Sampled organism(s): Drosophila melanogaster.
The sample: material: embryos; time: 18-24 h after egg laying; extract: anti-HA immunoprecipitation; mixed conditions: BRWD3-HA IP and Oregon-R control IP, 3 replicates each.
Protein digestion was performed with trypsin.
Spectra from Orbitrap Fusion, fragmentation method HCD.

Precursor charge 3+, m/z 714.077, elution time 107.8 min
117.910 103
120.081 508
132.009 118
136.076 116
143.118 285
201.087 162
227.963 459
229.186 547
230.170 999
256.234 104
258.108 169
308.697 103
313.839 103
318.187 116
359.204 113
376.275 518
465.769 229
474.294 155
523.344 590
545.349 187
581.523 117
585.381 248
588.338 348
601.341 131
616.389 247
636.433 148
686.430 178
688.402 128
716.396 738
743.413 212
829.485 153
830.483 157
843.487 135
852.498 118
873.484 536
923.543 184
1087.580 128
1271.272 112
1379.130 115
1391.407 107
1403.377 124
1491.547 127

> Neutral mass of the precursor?
It is 2139.209 Da, since (m/z − 1.00728) × 3 gives that value.

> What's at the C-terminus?
Lysine, i.e. K.

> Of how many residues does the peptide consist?
It has 15 residues.

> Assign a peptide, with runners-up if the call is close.
[TMT6plex]-MLNQITSSLADTLFK[TMT6plex]
How sure: secure, 99%
Runners-up: none

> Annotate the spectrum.
230.170 [intact tag] | 716.396 [b4] | 523.344 [y2] | 376.275 [y1] | 120.081 [F immonium] | 588.338 [b3] | 923.543 [y6] | 830.483 [b5 13C] | 474.294 [b2] | 829.485 [b5] | 636.433 [y3] | 1087.580 [b8-NH3] | 688.402 [a4] | 852.498 [y5]

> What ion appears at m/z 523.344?
The annotation at m/z 523.344 is y2, which stands for the last 2 residues (FK), charge 1+.

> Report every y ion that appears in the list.
y1, y2, y3, y5 and y6.

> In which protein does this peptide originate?
Apolipophorins (apolpp, Q9V496), residues 3300 to 3314; it is shared, with other genes numbering 1.

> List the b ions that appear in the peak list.
b2, b3, b4 and b5.